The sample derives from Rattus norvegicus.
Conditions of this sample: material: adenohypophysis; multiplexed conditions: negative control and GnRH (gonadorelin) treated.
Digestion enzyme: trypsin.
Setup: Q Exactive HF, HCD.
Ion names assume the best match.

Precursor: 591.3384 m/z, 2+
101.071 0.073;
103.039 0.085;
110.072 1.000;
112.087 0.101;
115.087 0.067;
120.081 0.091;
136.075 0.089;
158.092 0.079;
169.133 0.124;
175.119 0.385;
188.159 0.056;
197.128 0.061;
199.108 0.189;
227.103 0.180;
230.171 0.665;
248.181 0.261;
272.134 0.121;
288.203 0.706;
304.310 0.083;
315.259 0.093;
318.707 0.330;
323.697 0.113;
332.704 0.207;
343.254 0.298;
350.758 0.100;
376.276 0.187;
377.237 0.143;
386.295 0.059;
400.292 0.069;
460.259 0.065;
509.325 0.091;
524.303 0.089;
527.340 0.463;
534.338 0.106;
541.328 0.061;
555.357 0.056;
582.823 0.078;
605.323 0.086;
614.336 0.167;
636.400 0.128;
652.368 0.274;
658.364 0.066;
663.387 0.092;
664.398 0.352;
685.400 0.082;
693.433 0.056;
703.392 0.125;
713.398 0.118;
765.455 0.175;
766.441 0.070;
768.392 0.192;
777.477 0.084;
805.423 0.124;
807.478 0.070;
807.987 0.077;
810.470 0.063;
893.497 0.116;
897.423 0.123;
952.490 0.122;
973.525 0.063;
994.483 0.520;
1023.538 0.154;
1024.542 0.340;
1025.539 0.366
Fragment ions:
175.119: y1 +R
658.364: y5
805.423: y6 +F
377.237: b1 +(tmt)-F
524.303: b2 +F
652.368: b3 +Q
765.455: b4 +I
893.497: b5 +Q
158.092: y1-NH3
272.134: y2-NH3
582.823: precursor-NH3^2
101.071: Q immonium
112.087: R-NH3 immonium
120.081: F immonium
230.171: intact tag
Hits: {"(tmt)-FFQIQNR": "99%"}
Modified residues: a TMT 6/10/11-plex tag on the N-terminus | Formula: C52[13C]4H85N14[15N]O13 | Calculated mass: 1180.6556 Da | Mass error: +5.6 ppm | Share of listed intensity explained: 23% | Backbone bonds with an ion: 6 of 6 | Neutral mass: 1180.662 Da | Order not fixed by the main ion series: none